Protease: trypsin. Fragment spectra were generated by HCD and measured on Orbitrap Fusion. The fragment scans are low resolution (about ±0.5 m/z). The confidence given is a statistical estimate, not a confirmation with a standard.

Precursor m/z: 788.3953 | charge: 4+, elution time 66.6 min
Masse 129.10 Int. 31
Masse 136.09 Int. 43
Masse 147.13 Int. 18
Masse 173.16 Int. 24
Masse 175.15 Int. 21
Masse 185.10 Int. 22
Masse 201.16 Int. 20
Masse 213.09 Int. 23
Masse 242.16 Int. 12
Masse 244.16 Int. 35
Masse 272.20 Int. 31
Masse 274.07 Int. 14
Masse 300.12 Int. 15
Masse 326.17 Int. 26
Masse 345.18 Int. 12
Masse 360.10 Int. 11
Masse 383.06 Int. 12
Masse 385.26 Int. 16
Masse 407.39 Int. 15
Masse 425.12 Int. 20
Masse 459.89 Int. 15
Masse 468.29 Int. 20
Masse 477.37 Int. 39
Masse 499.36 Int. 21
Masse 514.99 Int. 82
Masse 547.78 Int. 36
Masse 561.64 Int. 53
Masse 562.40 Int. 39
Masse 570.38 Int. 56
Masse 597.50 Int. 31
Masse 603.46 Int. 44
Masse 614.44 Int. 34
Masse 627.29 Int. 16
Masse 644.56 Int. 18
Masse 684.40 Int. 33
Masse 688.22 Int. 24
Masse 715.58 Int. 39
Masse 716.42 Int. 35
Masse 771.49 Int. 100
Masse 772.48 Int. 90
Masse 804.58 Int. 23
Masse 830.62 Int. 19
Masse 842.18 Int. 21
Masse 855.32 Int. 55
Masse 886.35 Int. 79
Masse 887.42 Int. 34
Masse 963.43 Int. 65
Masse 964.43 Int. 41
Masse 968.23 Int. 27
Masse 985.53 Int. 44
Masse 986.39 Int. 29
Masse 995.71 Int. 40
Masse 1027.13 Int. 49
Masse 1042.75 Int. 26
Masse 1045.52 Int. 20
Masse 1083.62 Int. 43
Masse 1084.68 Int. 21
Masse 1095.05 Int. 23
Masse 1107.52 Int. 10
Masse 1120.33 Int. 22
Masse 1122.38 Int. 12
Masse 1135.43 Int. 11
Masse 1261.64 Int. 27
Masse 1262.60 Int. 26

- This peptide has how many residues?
  Residues: 28.

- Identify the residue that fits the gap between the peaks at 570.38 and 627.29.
  Gap 56.91: glycine (G), residue mass 57.02.

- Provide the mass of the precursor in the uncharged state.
  3149.552 Da, the result of (m/z minus 1.00728) times 4.

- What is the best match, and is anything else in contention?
  HLRAQEIAMQNHLPC(+47.98)VYLVDSGGANLPR
Posterior probability: 85%
Runners-up: n/a

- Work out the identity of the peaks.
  {"136.09": "immonium Y", "175.15": "y1+", "272.20": "y2+", "385.26": "y3+", "407.39": "b3+", "499.36": "y4+", "570.38": "y5+", "627.29": "y6+", "684.40": "y7+", "715.58": "b12++", "771.49": "y8+", "842.18": "b22+++", "886.35": "y9+", "887.42": "y9+ iso1", "985.53": "y10+", "986.39": "y10+ iso1", "1027.13": "b17++", "1083.62": "b18++", "1107.52": "y20-H2O++", "1261.64": "y12+"}

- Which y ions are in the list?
  y1, y2, y3, y4, y5, y6, y7, y8, y9, y10 and y12.

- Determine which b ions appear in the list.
  b3, b12, b17, b18 and b22.

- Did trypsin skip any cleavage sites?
  The count is 1, after R3.

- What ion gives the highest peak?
  The annotation at m/z 771.49 is y8+, which stands for the last 8 residues (SGGANLPR), charge 1+.